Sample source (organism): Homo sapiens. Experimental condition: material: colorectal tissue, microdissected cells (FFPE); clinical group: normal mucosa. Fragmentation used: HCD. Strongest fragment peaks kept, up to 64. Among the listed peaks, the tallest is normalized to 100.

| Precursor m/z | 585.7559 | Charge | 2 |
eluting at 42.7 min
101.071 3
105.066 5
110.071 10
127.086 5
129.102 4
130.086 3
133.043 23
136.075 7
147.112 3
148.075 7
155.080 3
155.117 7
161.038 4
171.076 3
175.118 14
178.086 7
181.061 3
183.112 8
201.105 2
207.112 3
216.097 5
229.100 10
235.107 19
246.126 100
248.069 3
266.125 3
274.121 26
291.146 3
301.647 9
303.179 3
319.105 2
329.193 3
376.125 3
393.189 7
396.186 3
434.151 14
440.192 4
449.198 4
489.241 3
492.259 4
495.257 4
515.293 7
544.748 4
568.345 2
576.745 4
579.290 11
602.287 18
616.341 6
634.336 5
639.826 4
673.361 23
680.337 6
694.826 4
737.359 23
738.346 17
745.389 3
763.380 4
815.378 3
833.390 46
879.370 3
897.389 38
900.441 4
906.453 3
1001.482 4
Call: C[+57.0215]LC[+57.0215]GTSVAM[+15.9949]R, confident
Calculated mass: 1169.4991 Da
Intensity explained: 61%
Bond coverage: 7 of 9
From protein: Placenta-specific gene 8 protein (PLAC8, Q9NZF1)
Protein positions: 62-71
Taxon: Homo sapiens
Annotated peaks:
101.071 3 (unassigned)
105.066 5 (unassigned)
110.071 10 (unassigned)
127.086 5 (unassigned)
129.102 4 (unassigned)
130.086 3 (unassigned)
133.043 23 (a1+)
136.075 7 (unassigned)
147.112 3 (unassigned)
148.075 7 (unassigned)
155.080 3 (unassigned)
155.117 7 (unassigned)
161.038 4 (unassigned)
171.076 3 (unassigned)
175.118 14 (y1+)
178.086 7 (unassigned)
181.061 3 (unassigned)
183.112 8 (unassigned)
201.105 2 (unassigned)
207.112 3 (unassigned)
216.097 5 (unassigned)
229.100 10 (unassigned)
235.107 19 (unassigned)
246.126 100 (a2+)
248.069 3 (unassigned)
266.125 3 (unassigned)
274.121 26 (b2+)
291.146 3 (unassigned)
301.647 9 (unassigned)
303.179 3 (unassigned)
319.105 2 (internal C[+57.0215]GT)
329.193 3 (y3-CH4SO+)
376.125 3 (unassigned)
393.189 7 (y3+)
396.186 3 (unassigned)
434.151 14 (b3+)
440.192 4 (y8-H2O++)
449.198 4 (y8++)
489.241 3 (unassigned)
492.259 4 (y4+)
495.257 4 (unassigned)
515.293 7 (y5-CH4SO+)
544.748 4 (unassigned)
568.345 2 (unassigned)
576.745 4 (p-H2O++)
579.290 11 (y5+)
602.287 18 (unassigned)
616.341 6 (y6-CH4SO+)
634.336 5 (unassigned)
639.826 4 (unassigned)
673.361 23 (y7-CH4SO+)
680.337 6 (y6+)
694.826 4 (unassigned)
737.359 23 (y7+)
738.346 17 (unassigned)
745.389 3 (unassigned)
763.380 4 (unassigned)
815.378 3 (unassigned)
833.390 46 (y8-CH4SO+)
879.370 3 (unassigned)
897.389 38 (y8+)
900.441 4 (unassigned)
906.453 3 (unassigned)
1001.482 4 (unassigned)